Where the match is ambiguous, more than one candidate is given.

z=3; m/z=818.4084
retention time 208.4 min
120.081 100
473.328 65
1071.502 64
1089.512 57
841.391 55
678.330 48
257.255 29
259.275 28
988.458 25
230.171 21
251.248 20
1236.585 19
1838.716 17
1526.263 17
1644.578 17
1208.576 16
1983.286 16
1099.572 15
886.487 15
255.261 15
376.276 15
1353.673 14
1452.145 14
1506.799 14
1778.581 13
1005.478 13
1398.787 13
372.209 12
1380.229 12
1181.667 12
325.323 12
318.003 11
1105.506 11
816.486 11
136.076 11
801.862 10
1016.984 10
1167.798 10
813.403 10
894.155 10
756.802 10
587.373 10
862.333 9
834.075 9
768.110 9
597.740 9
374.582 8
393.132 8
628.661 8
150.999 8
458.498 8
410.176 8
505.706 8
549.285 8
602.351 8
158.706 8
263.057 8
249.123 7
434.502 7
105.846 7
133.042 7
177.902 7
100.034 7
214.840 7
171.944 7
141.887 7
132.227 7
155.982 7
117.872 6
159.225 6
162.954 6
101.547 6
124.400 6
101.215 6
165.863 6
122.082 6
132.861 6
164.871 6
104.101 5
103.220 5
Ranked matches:
  (+229.16)-FGDEYFTFLVEC(+57.02)ENPK(+229.16)	99%
Modified residues: a TMT 6/10/11-plex tag on the N-terminus, carbamidomethylation on C12 and a TMT 6/10/11-plex tag on K16
Formula: C108[13C]8H167N21[15N]2O33S
Theoretical neutral mass: 2452.2026 Da
Intensity explained: 46%
Backbone bonds with an ion: 10 of 15
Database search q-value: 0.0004
Protein match: T-complex protein 1 subunit gamma (MGAL_10B045518, A0A8B6E7D7)
Residues: 345-360
Stretches of unproven order: F1-D3, L9-V10, E11-E13
Peaks accounted for: {"immonium F": 120.081, "immonium C(cam)": 133.042, "immonium Y": 136.076, "cleaved tag": 230.171, "internal FT": 249.123, "y1": 376.276, "y2": 473.328, "b3": 549.285, "y3": 587.373, "b4": 678.330, "a5": 813.403, "b5": 841.391, "b6": 988.458, "y6": 1005.478, "b7-H2O": 1071.502, "b7": 1089.512, "a8": 1208.576, "b8": 1236.585}

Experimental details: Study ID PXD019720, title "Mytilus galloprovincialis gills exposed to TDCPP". The sample was sourced from Mytilus galloprovincialis. Sample conditions: run type: fraction series; material: gills; mixed conditions: control, solvent control (acetone) and TDCPP 10 µg/L at 7 and 28 days; extract: high pH reversed-phase peptide fraction; fraction: fraction 5. The proteins had been digested by trypsin. Mass spectrometer used: LTQ Orbitrap Elite.